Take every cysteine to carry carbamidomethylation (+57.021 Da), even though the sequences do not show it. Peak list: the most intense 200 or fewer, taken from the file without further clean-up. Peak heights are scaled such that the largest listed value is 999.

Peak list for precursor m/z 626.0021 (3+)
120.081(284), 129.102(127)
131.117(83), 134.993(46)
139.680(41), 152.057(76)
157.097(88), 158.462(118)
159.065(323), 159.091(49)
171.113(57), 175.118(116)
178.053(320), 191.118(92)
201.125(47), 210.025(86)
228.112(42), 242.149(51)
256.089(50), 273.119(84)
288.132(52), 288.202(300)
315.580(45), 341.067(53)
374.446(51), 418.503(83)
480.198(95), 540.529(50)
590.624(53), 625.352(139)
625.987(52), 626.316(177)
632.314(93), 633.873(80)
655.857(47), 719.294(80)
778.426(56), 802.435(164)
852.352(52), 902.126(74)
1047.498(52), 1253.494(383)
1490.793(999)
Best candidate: GNTISTPRGDVVYLDLR, strong
Mods: none; Elemental formula: C81H134N24O27; Intensity explained: 32%; Cleavages seen: 4 of 16; Protein's organism: Escherichia coli; Measured neutral mass: 1874.984 Da
Peak labels: 175.118 is y1, 256.089 is b3-NH3, 273.119 is b3, 288.202 is y2, 802.435 is y14²⁺, 1490.793 is y13

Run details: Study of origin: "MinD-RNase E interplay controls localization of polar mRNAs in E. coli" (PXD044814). The sample under study is from Escherichia coli. Conditions of this sample: strain: chi1488 (minicell-producing); material: minicells (cell poles); extract: anti-GFP pull-down of MS2-GFP-bound RNA, on-bead tryptic digest. Proteins were cut into peptides with trypsin. Instrument = Q Exactive Plus. Peaks come from MaxQuant's processed lists, in which most multiply charged fragments are given as 1+.